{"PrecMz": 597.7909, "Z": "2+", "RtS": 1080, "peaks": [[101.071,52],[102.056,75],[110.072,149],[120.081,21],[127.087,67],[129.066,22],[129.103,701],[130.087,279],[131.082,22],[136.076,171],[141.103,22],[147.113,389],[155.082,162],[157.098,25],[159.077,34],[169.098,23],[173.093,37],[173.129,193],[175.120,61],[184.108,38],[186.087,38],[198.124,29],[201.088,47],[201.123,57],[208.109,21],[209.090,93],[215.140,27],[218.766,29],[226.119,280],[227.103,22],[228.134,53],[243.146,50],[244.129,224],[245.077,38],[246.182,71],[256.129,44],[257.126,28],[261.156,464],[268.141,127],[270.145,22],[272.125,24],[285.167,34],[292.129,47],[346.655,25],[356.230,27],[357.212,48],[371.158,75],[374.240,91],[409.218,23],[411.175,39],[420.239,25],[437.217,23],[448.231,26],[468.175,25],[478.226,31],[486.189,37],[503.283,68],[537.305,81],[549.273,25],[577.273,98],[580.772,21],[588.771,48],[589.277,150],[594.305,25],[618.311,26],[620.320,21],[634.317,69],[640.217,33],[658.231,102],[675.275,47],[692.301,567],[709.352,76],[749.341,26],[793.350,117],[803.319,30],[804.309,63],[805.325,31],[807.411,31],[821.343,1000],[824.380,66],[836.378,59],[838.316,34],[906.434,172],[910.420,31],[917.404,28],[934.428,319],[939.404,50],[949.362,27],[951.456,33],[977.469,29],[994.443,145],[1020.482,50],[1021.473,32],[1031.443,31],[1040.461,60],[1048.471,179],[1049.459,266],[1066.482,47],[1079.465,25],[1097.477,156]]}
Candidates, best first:
1. AGRYEEDLNK | moderate, 75%
Measured neutral mass: 1193.567 Da
Peak assignments: a2 = 101.071, E immonium = 102.056, b2 = 129.066, y1-H2O = 129.103, y1-NH3 = 130.087, Y immonium = 136.076, y1 = 147.113, int. LN = 228.134, y2-H2O = 243.146, y2-NH3 = 244.129, int. ED = 245.077, y2 = 261.156, b3-NH3 = 268.141, b3 = 285.167, y3-H2O = 356.230, y3-NH3 = 357.212, y3 = 374.240, b7++ = 411.175, a4 = 420.239, b4 = 448.231, b5 = 577.273, p-NH3++ = 589.277, y5 = 618.311, a7 = 793.350, b7-NH3 = 804.309, b7 = 821.343, a8 = 906.434, y7 = 910.420, b8-NH3 = 917.404, b8 = 934.428, a9 = 1020.482, b9-NH3 = 1031.443, b9 = 1048.471

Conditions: Proteins were digested with trypsin. Acquisition was done on Q Exactive.